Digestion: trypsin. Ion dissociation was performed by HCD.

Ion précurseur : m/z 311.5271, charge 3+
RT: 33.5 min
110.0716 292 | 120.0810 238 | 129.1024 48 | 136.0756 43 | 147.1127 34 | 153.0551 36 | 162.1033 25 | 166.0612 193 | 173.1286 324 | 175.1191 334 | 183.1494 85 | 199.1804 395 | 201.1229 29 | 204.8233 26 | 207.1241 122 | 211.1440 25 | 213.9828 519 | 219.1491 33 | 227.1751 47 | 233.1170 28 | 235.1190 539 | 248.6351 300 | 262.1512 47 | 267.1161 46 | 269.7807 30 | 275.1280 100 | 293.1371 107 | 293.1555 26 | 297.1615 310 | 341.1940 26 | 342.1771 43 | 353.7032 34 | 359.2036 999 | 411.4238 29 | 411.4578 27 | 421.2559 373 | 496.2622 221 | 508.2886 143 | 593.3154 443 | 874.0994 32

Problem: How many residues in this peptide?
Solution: 8 amino acid residues.

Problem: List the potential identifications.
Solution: LLLPHPSR
Reliability: 99%

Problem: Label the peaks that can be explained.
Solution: imm H at 110.0716, y1 at 175.1191, internal LP-CO at 183.1494, a2 at 199.1804, internal PH-CO at 207.1241, internal LP at 211.1440, b2 at 227.1751, internal PH at 235.1190, y4++ at 248.6351, y2 at 262.1512, y5++ at 297.1615, y3-H2O at 341.1940, y3-NH3 at 342.1771, y6++ at 353.7032, y3 at 359.2036, y4 at 496.2622, y5 at 593.3154

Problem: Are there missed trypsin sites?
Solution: No, none.

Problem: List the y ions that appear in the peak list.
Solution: y1, y2, y3, y4, y5 and y6.

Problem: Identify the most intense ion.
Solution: The annotation at m/z 359.2036 is y3, which stands for the last 3 residues (PSR), charge 1+.